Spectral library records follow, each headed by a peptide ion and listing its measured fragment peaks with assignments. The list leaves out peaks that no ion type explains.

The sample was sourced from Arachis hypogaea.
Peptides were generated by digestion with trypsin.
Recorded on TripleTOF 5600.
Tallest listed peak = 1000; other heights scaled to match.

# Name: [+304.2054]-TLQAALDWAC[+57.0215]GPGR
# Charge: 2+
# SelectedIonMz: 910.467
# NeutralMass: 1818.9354
       MZ intensity annotation
=============================
   175.12       937        y1
   369.19       457    y4-NH3
   406.26       803        b1
   647.40       483        b3
   718.45       674        b4
   789.49       381        b5
   803.36      1000        y7
   901.96       385 parent-NH3++
   918.40       321        y8
  1017.60       603        b7
  1031.46       446        y9
  1173.54       638       y11
END
Confidence: 0.99